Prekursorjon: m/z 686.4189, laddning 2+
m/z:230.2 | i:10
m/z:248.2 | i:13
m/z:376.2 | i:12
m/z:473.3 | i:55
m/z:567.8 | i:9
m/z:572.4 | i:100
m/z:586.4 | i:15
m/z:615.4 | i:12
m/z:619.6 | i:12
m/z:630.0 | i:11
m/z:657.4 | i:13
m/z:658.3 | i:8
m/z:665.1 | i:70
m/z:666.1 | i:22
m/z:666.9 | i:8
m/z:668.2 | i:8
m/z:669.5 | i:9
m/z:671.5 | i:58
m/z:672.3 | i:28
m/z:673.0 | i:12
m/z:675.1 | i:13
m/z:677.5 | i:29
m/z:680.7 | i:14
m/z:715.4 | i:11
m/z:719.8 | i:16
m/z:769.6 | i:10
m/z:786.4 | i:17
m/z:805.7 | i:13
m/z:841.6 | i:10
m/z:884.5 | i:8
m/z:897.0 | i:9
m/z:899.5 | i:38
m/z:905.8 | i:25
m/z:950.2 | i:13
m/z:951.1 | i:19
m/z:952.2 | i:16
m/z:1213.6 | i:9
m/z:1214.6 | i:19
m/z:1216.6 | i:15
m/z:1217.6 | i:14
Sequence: (ac)-ADK(tmt)EALPK(tmt) (very high, 99%)
Modifications: acetylation on the N-terminus, a TMT 6/10/11-plex tag on K3 and a TMT 6/10/11-plex tag on K8 | Matched intensity: 37% | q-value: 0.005 | Protein match: Protein HTATIP2 (Htatip2, Q9Z2G9) | Location: 2-9 | Taxon: Mus musculus | Neutral mass: 1370.823 Da
Peak identities:
376.2,y1
473.3,y2
657.4,y4
572.4,y6 2+
630.0,y7 2+
715.4,b4
899.5,b6
586.4,y3 or b3
786.4,b5 or y5
677.5,precursor-H2O 2+

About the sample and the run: Source species: Mus musculus. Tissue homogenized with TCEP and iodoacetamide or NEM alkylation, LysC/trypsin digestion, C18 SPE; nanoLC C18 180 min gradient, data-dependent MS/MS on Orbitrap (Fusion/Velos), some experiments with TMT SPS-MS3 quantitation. The digest was prepared with trypsin. Instrument used: LTQ Orbitrap Velos. Fragmentation used: CID. Expect fragment mass errors of up to 0.5 m/z.